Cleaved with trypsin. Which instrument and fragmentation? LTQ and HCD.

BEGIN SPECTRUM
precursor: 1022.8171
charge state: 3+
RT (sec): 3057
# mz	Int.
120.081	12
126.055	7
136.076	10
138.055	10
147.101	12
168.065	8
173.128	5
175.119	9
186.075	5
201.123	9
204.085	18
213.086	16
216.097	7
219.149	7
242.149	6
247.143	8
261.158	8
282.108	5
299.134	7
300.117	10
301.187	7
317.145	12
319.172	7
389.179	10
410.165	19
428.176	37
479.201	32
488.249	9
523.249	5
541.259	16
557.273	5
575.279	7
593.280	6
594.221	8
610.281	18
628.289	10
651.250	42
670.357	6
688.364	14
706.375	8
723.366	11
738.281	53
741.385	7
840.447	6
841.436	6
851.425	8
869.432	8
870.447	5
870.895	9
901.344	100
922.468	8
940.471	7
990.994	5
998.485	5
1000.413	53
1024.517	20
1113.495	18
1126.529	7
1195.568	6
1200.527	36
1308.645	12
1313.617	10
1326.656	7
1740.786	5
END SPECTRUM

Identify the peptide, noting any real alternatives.
VFTGTSLYAGESLPDSQLSLVYSGDC(cam)GSR
Confidence in the match: 99%
Competing matches: none

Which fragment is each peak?
imm F (120.081); imm Y (136.076); int SL-28 (173.128); y1 (175.119); int SL (201.123); int PD (213.086); int SQ (216.097); a2 (219.149); int QL (242.149); b2 (247.143); int PDS-18 (282.108); int PDS (300.117); y3 (319.172); int PDSQ (428.176); y4 (479.201); b5-18 (488.249); int PDSQL (541.259); b6-18 (575.279); int PDSQLS (628.289); y6 (651.250); b7-18 (688.364); b7 (706.375); y7 (738.281); b8-18 (851.425); b8 (869.432); y16^2 (870.895); y8 (901.344); b9-18 (922.468); b9 (940.471); y9 (1000.413); y10 (1113.495); b11 (1126.529); b12-18 (1195.568); y11 (1200.527); b13-18 (1308.645); y12 (1313.617); b13 (1326.656); y16 (1740.786)